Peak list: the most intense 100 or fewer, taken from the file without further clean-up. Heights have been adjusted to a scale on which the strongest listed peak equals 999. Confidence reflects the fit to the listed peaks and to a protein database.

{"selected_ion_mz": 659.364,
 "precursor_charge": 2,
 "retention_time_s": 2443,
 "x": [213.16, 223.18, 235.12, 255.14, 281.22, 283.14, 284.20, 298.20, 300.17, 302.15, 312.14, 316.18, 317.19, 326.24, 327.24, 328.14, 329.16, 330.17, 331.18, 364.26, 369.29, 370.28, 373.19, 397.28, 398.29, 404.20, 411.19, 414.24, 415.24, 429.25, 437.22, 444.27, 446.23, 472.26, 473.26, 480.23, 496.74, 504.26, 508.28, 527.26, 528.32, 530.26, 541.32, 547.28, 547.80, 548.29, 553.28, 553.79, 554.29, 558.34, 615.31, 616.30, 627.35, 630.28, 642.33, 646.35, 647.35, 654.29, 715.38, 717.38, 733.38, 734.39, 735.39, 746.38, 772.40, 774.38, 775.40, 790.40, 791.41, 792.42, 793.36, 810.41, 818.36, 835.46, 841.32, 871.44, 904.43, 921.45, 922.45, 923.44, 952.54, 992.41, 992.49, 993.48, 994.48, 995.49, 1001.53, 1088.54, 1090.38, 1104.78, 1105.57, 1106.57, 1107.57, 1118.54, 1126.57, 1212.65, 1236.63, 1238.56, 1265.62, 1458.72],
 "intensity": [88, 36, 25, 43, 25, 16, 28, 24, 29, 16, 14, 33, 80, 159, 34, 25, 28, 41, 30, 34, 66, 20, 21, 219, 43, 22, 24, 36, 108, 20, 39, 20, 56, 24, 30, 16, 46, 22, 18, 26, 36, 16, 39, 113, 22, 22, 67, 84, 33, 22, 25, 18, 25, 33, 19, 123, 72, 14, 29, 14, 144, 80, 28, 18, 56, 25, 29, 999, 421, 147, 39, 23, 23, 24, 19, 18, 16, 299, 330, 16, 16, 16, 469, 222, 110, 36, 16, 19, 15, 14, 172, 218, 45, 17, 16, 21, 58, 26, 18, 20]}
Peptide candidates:
1. VIIAMGSVTEAAR: high, 99%
Intensity explained: 76%
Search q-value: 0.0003
Species: Phocaeicola dorei
Order taken from the database: V1-I2, A11-R13
Annotated peaks:
y8 790.40
y10 992.49
y8 M+1 791.41
y9 M+1 922.45
y9 921.45
y10 M+1 993.48
b4 397.28
y11 M+1 1106.57
y11 1105.57
b3 326.24
y8 M+2 792.42
y7 733.38
y6 646.35
y5 547.28
y10 M+2 994.48
b2 213.16
y11 2+ M+1 553.79
y3 317.19
y6 M+1 647.35
y11 2+ 553.28
a4 369.29
y4 446.23
y8-H2O 772.40
y10 2+ 496.74
y11 M+2 1107.57
b4 M+1 398.29
int VTE 330.17
b5 528.32
y10 M+3 995.49
b3 M+1 327.24
y11 2+ M+2 554.29
y7-H2O 715.38
y3-NH3 300.17
int IAMG 373.19
int IIAM 429.25
y11-NH3 1088.54
y9-NH3 904.43
b10 1001.53
y5-NH3 530.26

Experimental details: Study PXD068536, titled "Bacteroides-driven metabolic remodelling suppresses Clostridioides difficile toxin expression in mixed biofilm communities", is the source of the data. Species of origin: Phocaeicola dorei CL02T00C15. Sample details: strain: CL02T00C15; medium: SAB+ broth. The protein sample was treated with trypsin for digestion. Measured on timsTOF Pro.